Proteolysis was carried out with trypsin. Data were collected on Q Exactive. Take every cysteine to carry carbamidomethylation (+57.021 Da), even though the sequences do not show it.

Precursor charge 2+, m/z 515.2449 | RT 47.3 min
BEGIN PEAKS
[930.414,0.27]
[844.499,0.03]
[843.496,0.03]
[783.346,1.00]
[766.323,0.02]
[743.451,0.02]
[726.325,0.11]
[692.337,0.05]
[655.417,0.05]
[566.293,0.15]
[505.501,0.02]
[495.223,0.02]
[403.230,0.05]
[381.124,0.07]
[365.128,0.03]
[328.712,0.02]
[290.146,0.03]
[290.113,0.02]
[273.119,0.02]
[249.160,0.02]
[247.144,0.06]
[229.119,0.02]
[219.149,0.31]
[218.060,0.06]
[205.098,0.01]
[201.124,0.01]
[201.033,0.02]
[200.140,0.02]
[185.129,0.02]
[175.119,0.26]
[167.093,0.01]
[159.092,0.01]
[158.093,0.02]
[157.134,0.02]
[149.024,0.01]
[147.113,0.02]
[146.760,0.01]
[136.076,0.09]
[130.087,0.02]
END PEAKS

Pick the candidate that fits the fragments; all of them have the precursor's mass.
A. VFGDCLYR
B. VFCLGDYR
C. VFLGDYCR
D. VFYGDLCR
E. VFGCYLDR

Candidate E. b and y ions with a match: 5 for A, 4 for B, 4 for C, 4 for D and 8 for E.

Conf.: near certain, 99%
Ion assignments: 175.12 y1+ +R | 290.15 y2+ +D | 403.23 y3+ +L | 566.29 y4+ +Y | 726.33 y5+ +C | 783.35 y6+ +G | 930.41 y7+ +F | 247.14 b2+ +VF | 158.09 y1-NH3+ | 273.12 y2-NH3+ | 766.32 y6-NH3+ | 219.15 a2+ | 201.12 internal-LD-CO | 205.10 internal-FG | 218.06 internal-GC | 229.12 internal-LD | 365.13 internal-FGC | 381.12 internal-GCY | 136.08 imm Y